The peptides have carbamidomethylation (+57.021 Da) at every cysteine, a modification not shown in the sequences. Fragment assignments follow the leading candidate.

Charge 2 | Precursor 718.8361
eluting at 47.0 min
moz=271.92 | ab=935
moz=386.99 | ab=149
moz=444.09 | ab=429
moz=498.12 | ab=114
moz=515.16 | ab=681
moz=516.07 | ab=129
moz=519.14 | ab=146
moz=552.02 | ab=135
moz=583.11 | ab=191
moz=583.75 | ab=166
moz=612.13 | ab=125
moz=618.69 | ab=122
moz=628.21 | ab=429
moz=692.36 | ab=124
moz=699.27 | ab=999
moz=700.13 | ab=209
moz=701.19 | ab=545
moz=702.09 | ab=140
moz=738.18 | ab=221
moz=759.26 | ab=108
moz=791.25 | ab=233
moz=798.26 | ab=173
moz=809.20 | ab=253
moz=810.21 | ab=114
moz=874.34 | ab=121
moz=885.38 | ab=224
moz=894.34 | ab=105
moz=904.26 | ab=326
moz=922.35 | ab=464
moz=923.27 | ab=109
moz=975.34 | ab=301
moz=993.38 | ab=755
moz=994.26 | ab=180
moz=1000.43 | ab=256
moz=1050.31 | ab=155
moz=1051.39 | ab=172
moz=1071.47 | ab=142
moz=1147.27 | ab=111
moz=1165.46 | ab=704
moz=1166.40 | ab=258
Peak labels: y2 271.92, y3 386.99, y4 444.09, y5 515.16, y6 628.21, y7 699.27, y8 798.26, y9 885.38, y10 1000.43, y11 1071.47, b5 552.02, b7 738.18, b8 809.20, b9 922.35, b10 993.38, b11 1050.31, b12 1165.46, y5-NH3 498.12, b8-H2O 791.25, b9-H2O 904.26, b10-H2O 975.34, a9 894.34, y5 isotope 516.07, y7 isotope 700.13, b8 isotope 810.21, b9 isotope 923.27, b10 isotope 994.26, b12 isotope 1166.40
ID: SDYAN[+0.9840]SVALAGDPR
Estimated probability: 99%
Precursor error: -0.2 ppm
Matched intensity: 82%
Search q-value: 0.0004
Order taken from the database: S1-Y3, P13-R14

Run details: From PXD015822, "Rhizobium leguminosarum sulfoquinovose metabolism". The sample derives from Rhizobium cf. leguminosarum. Digestion of the proteins employed trypsin. Spectra from LTQ Orbitrap Elite, fragmentation method CID. Expect fragment mass errors of up to 0.5 m/z.